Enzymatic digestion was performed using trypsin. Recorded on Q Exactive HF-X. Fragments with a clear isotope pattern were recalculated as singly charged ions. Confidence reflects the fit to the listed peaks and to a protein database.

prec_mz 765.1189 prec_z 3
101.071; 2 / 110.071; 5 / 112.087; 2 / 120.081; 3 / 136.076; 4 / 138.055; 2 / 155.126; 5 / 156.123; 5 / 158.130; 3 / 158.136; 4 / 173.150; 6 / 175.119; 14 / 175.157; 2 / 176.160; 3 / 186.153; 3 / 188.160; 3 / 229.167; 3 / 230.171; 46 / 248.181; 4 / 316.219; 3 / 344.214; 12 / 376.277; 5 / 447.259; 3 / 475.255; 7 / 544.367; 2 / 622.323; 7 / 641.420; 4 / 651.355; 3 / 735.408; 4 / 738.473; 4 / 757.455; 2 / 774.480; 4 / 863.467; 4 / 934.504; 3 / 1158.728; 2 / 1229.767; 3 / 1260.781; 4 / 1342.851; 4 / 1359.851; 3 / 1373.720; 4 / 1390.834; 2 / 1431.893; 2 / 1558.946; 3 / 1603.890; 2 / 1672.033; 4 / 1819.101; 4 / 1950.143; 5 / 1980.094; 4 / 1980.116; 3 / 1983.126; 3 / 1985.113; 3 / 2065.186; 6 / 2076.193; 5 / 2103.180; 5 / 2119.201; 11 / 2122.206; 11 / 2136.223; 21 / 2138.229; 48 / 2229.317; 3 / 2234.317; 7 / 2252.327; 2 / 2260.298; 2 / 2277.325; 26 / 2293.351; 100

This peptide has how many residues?
Number of residues: 13.

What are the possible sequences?
[+229.1629]-NMFLQAVK[+229.1629]ENQK[+229.1629]R, near certain

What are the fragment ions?
2293.351 -> precursor+ | 230.171 -> tag ion | 175.119 -> y(1)+ | 344.214 -> b(1)+ | 475.255 -> b(2)+ | 622.323 -> b(3)+ | 1950.143 -> y(12)+ | 1819.101 -> y(11)+ | 735.408 -> b(4)+ | 1672.033 -> y(10)+ | 774.480 -> y(4)+ | 863.467 -> b(5)+ | 1260.781 -> y(6)+ | 1558.946 -> y(9)+ | 120.081 -> imm(F) | 316.219 -> a(1)+ | 1359.851 -> y(7)+ | 447.259 -> a(2)+ | 934.504 -> b(6)+ | 101.071 -> imm(Q) | 112.087 -> imm(R-NH3) | 1390.834 -> b(8)+ | 757.455 -> y(4)-NH3+

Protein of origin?
Protein diaphanous homolog 1 (DIAPH1, O60610), residues 1143 to 1155.